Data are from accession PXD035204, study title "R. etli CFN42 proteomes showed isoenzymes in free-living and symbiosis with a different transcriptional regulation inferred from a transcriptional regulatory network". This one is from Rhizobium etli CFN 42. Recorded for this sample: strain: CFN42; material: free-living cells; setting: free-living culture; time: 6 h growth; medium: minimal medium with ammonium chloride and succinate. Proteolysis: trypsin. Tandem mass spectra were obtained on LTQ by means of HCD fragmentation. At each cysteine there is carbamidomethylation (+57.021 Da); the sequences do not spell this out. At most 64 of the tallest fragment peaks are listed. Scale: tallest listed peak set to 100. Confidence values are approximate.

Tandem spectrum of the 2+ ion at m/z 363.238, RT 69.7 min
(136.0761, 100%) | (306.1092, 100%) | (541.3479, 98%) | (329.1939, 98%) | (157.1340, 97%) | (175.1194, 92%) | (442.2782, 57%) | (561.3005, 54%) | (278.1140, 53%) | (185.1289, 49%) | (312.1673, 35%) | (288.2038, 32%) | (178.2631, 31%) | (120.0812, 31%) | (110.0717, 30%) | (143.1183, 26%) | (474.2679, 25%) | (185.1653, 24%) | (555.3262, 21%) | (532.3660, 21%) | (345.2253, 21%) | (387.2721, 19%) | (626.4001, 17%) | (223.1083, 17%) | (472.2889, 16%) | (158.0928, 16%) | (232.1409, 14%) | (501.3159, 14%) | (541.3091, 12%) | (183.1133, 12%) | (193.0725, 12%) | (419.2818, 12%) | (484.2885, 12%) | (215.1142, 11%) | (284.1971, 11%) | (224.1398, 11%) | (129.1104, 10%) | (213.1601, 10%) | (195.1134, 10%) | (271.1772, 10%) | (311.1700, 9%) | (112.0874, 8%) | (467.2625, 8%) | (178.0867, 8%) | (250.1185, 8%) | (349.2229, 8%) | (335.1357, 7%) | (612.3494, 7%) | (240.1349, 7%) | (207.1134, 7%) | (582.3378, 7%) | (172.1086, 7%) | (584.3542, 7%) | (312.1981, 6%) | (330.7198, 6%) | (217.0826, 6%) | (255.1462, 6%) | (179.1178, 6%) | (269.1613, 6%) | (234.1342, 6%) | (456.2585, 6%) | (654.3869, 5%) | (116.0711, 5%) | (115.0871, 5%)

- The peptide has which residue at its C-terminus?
  R = arginine.

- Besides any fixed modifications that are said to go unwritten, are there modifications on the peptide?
  No, none to report.

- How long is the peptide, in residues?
  A total of 7 residues.

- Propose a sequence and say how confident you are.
  1) ALVIPGR 95%

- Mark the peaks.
  imm. R-NH3 at 112.0874, a2 at 157.1340, y1-NH3 at 158.0928, y1 at 175.1194, b2 at 185.1289, y2-NH3 at 215.1142, y2 at 232.1409, y5²⁺ at 271.1772, b3 at 284.1971, y3-NH3 at 312.1673, y3 at 329.1939, y4 at 442.2782, y5 at 541.3479